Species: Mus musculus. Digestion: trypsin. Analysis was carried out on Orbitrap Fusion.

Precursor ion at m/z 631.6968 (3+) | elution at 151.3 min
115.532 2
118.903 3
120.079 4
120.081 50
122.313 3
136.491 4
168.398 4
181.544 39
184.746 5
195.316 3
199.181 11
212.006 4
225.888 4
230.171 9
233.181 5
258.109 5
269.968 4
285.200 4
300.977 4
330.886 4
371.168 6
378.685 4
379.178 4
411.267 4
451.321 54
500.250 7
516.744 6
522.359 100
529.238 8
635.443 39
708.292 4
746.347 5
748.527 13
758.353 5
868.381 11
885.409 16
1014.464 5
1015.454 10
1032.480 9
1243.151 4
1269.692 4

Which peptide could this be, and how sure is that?
1. VTGQNQEQFLLLAK[+304.2071] - 99%

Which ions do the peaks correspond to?
120.081 Imm-F | 258.109 int(QE) | 371.168 int(QNQ) | 451.321 y1 | 500.250 b5 | 522.359 y2 | 635.443 y3 | 748.527 y4 | 868.381 b8-NH3 | 885.409 b8 | 1014.464 b9-H2O | 1015.454 b9-NH3 | 1032.480 b9

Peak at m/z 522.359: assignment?
The peak at m/z 522.359 is the ion y2, which here means the last 2 residues (AK), charge 1+.